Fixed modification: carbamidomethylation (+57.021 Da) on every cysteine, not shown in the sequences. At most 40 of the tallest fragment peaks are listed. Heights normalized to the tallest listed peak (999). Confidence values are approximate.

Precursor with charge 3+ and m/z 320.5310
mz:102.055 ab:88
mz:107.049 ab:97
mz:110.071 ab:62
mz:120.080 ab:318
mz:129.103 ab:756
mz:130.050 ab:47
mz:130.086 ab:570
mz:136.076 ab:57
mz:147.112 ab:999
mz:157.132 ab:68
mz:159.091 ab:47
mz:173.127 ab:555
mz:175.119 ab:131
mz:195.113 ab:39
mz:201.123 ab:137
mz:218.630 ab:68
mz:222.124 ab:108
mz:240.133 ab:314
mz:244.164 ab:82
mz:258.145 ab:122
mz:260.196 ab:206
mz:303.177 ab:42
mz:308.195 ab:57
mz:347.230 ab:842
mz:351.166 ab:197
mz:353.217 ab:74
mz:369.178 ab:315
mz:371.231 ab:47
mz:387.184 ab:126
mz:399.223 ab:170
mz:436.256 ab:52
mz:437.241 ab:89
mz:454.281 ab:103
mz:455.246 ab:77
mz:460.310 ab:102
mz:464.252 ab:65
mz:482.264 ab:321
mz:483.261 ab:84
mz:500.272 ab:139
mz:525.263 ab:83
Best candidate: EKELISLK
P(correct): 0.99
Also possible: none found
Mods: none
Formula: C43H78N10O14
Calculated mass: 958.5699 Da
Precursor mass error: +1.3 ppm
Bonds covered: 6 of 7
Protein's organism: Arabidopsis thaliana
Residues whose order the peaks leave open: E1-K2
Identified fragments: 102.055 a1 | 129.103 y1-H2O | 130.086 y1-NH3 | 147.112 y1 | 173.127 int. IS-CO | 201.123 int. IS | 240.133 b2-H2O | 258.145 b2 | 260.196 y2 | 347.230 y3 | 353.217 int. KEL-H2O | 369.178 b3-H2O | 371.231 int. KEL | 387.184 b3 | 460.310 y4 | 482.264 b4-H2O | 500.272 b4

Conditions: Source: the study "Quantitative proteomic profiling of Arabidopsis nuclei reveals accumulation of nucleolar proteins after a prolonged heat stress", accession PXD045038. Sample organism: Arabidopsis thaliana. Experimental condition: strain: Col-0; material: seedling nuclei; time: 15-day-old seedlings; medium: MS medium with 1% sucrose; extract: nuclear protein extract. The digestion used trypsin. MS instrument: Q Exactive Plus.